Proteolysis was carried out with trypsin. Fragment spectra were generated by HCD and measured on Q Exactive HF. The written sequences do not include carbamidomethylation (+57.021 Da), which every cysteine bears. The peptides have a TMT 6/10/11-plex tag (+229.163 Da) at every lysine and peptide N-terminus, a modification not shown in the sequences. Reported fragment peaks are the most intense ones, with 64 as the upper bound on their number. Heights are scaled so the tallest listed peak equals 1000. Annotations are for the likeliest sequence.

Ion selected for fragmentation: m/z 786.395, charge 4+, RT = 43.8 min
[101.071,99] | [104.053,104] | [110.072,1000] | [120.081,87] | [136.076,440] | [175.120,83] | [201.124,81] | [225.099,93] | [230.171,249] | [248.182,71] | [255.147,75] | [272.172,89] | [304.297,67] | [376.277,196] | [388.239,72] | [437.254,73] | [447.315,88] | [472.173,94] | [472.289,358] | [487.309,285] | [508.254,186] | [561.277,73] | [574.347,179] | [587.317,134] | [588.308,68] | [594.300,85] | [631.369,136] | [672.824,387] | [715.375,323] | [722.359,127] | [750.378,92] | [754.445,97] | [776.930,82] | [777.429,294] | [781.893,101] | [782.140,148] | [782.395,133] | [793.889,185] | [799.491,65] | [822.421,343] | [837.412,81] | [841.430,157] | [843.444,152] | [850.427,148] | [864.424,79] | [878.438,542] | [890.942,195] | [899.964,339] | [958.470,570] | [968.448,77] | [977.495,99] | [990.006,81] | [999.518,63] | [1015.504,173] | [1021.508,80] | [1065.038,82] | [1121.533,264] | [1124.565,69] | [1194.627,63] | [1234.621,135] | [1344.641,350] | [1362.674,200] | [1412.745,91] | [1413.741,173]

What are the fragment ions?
{"Imm-Q": 101.07, "Imm-M": 104.05, "Imm-H": 110.07, "Imm-Y": 136.08, "y1": 175.12, "int(SI)": 201.12, "int(HS)": 225.10, "cleaved tag": 230.17, "y2-NH3": 255.15, "y2": 272.17, "b2": 388.24, "int(HSIV)": 437.25, "y4": 472.29, "b3": 487.31, "y8++": 508.25, "b4": 574.35, "y5": 587.32, "y15+++": 594.30, "b5": 631.37, "y11++": 672.82, "y6": 715.38, "y12++": 722.36, "b12++": 750.38, "precursor-H2O++++": 781.89, "precursor-NH3++++": 782.14, "precursor-NH3++++ iso1": 782.40, "b13++": 793.89, "y14++": 822.42, "b14-H2O++": 841.43, "b7": 843.44, "b14++": 850.43, "y7": 878.44, "y15++": 890.94, "b15++": 899.96, "b8": 958.47, "b17-H2O++": 990.01, "y8": 1015.50, "b9": 1121.53, "b10": 1234.62, "y11": 1344.64, "b11": 1362.67}

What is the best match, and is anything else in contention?
#1 SAVSGPDDYLQHSIVPTMHYQDSLPR, near certain, 99%

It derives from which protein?
Carnitine O-palmitoyltransferase 2, mitochondrial (Cpt2, P18886), residues 26 to 51.